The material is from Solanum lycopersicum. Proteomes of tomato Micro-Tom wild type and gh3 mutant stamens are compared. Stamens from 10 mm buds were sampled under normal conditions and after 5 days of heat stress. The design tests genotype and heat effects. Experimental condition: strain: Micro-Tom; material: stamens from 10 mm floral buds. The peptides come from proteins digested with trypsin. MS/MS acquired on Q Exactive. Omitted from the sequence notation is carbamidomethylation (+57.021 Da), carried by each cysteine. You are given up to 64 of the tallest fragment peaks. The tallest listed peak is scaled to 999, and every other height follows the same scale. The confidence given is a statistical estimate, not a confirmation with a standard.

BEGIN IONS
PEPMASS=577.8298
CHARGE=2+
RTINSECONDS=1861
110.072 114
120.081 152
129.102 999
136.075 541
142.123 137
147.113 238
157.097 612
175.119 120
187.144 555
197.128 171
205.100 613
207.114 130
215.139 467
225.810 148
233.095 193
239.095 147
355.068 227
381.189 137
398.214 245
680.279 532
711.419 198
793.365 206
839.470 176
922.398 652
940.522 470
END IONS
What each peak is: 147.11 [y1], 398.21 [y3], 711.42 [y6], 839.47 [y8], 940.52 [y9], 215.14 [b2], 129.10 [y1-H2O], 381.19 [y3-NH3], 197.13 [b2-H2O], 187.14 [a2], 110.07 [immonium H]
Possible sequences:
- ITTGATIVNHK	almost certain
PTMs: none | Molecular formula: C50H87N15O16 | Monoisotopic mass: 1153.6455 Da | Error: -0.4 ppm | Backbone bonds with an ion: 5 of 10 | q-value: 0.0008 | Organism: Solanum lycopersicum | Observed mass: 1153.645 Da